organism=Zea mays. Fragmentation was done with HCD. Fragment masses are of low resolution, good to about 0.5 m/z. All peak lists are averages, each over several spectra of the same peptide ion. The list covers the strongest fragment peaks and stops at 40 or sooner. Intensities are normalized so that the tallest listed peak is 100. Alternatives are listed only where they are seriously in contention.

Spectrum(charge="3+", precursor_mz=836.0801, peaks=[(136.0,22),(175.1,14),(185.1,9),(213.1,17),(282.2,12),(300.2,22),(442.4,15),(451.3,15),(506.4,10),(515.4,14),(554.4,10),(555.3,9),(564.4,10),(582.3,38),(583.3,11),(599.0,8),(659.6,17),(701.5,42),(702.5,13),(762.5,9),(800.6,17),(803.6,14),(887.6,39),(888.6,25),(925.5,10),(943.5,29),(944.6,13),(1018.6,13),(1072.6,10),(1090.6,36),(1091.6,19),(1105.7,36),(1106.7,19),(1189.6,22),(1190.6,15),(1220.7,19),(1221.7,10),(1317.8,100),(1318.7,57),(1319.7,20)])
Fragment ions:
175.1 → y1
515.4 → y4
701.5 → y5
800.6 → y6
887.6 → y7
1018.6 → y8
1105.7 → y9
1220.7 → y10
1317.8 → y11
659.6 → y11^2
451.3 → b4
582.3 → b5
943.5 → b8
1090.6 → b9
1189.6 → b10
564.4 → b5-H2O
762.5 → b7-H2O
925.5 → b8-H2O
1072.6 → b9-H2O
554.4 → a5
583.3 → b5 13C
702.5 → y5 13C
888.6 → y7 13C
944.6 → b8 13C
1091.6 → b9 13C
1106.7 → y9 13C
1190.6 → b10 13C
1221.7 → y10 13C
1318.7 → y11 13C
Shortlist:
  EIAHMPTYFVPDSMSVWNLLR (confidence 0.99)
Modifications: none | Theoretical neutral mass: 2505.2185 Da | Backbone bonds with an ion: 13 of 20